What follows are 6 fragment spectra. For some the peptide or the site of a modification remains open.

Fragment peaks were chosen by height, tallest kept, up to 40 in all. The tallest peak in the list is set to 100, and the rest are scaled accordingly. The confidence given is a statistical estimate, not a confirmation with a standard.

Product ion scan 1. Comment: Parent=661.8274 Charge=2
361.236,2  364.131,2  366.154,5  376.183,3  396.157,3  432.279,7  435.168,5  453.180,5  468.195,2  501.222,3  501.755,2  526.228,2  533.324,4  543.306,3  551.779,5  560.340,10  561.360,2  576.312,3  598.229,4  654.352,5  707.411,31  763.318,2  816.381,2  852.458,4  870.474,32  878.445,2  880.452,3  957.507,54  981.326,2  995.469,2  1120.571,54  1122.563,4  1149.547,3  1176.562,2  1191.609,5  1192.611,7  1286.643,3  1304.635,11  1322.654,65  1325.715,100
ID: MAYSYFQAK(+86.04)K
Confidence: 0.90
PTMs: hydroxyisobutyrylation on K9
Chemical formula: C62H91N13O17S
Matched intensity: 64%
Bond coverage: 8 of 9
Protein match: Na(+)/H(+) exchange regulatory cofactor NHE-RF3 (Pdzk1, Q9JIL4)
Observed mass: 1321.640 Da
Fragment ions: [(366.154, "b3"), (432.279, "y3"), (435.168, "b4-H2O"), (453.180, "b4"), (526.228, "int SYFQ"), (543.306, "y4-NH3"), (551.779, "y8-H2O++"), (560.340, "y4"), (598.229, "b5-H2O"), (707.411, "y5"), (763.318, "b6"), (870.474, "y6"), (957.507, "y7"), (1120.571, "y8"), (1176.562, "b9"), (1191.609, "y9"), (1192.611, "y9 13C"), (1322.654, "prec")]

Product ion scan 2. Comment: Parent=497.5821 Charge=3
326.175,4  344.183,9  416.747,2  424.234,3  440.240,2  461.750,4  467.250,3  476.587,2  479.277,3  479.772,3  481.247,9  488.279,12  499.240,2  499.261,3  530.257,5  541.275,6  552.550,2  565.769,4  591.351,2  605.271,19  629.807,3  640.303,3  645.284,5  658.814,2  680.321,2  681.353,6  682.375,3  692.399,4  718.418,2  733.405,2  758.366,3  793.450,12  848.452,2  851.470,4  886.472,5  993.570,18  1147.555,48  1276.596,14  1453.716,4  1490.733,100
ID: K(+86.04)EWDLKPM(+15.99)ADR
Confidence: 0.90
PTMs: hydroxyisobutyrylation on K1 and oxidation on M8
Chemical formula: C65H103N17O21S
Matched intensity: 69%
Bond coverage: 7 of 10
Protein match: Delta-1-pyrroline-5-carboxylate dehydrogenase, mitochondrial (Aldh4a1, Q8CHT0)
Observed mass: 1489.724 Da
Fragment ions: [(326.175, "b2-H2O"), (344.183, "b2"), (481.247, "y8++"), (530.257, "b3"), (541.275, "y5-CH4SO"), (565.769, "y9-NH3++"), (605.271, "y5"), (629.807, "y10-H2O++"), (645.284, "b4"), (658.814, "b10++"), (758.366, "b5"), (886.472, "b6"), (1147.555, "y9"), (1276.596, "y10"), (1490.733, "prec")]

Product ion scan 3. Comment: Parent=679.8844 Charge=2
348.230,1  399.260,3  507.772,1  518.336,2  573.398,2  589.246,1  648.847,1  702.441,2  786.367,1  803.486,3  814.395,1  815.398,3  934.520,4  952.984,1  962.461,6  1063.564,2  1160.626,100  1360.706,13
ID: VVPEMTEILK(+72.02)K
Confidence: 0.65
Other contenders: VVPEMTEILKK(+72.02) (confidence 0.05)
The doubt is over which residue is modified.
Observed mass: 1357.754 Da
Fragment ions (top candidate): [(573.398, "y4"), (702.441, "y5"), (786.367, "b7"), (803.486, "y6"), (934.520, "y7"), (1063.564, "y8"), (1160.626, "y9")]

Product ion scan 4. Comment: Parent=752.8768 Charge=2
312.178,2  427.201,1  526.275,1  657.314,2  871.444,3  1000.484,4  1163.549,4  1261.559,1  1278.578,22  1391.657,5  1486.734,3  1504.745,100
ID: LIDYEK(+86.04)MVDHR
Confidence: 0.90
PTMs: hydroxyisobutyrylation on K6
Chemical formula: C66H105N17O21S
Matched intensity: 98%
Bond coverage: 9 of 10
Protein match: Alpha-aminoadipic semialdehyde synthase, mitochondrial (Aass, Q99K67)
Observed mass: 1503.739 Da
Fragment ions: [(312.178, "y2"), (427.201, "y3"), (526.275, "y4"), (657.314, "y5"), (871.444, "y6"), (1000.484, "y7"), (1163.549, "y8"), (1261.559, "y9-NH3"), (1278.578, "y9"), (1391.657, "y10"), (1504.745, "prec")]

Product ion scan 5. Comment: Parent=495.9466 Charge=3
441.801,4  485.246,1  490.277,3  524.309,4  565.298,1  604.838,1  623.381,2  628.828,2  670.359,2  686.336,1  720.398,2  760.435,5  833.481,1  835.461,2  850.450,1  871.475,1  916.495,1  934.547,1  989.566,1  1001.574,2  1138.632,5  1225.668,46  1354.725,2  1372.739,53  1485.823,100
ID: IFSHLQHVK(+86.04)YK
Confidence: 0.90
PTMs: hydroxyisobutyrylation on K9
Chemical formula: C71H108N18O17
Matched intensity: 91%
Bond coverage: 8 of 10
Observed mass: 1484.818 Da
Fragment ions: [(485.246, "b4"), (490.277, "prec-NH3+++"), (524.309, "y3"), (623.381, "y4"), (670.359, "b10++"), (760.435, "y5"), (871.475, "y6-NH3"), (1001.574, "y7"), (1138.632, "y8"), (1225.668, "y9"), (1354.725, "y10-H2O"), (1372.739, "y10"), (1485.823, "prec")]

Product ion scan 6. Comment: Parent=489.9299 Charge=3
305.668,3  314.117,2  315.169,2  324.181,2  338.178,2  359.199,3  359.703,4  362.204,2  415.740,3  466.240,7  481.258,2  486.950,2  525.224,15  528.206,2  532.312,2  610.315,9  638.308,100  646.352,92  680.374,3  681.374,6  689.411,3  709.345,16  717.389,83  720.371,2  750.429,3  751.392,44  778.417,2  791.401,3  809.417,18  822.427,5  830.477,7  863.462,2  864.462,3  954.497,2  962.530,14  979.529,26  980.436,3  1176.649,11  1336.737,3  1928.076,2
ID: MGHAGAIIAGGK(+72.02)GGAK
Confidence: 0.35
Observed mass: 1466.768 Da
Fragment ions: [(315.169, "y4-NH3"), (359.199, "y8++"), (415.740, "y9++"), (525.224, "b6"), (532.312, "y5"), (610.315, "a7"), (638.308, "b7"), (646.352, "y7"), (717.389, "y8"), (751.392, "b8"), (822.427, "b9"), (830.477, "y9"), (1336.737, "y15")]

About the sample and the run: Organism of origin: Mus musculus. The digestion used trypsin. Mass spectrometer: timsTOF Pro. Charge deconvolution was applied to those fragments whose charge was readable.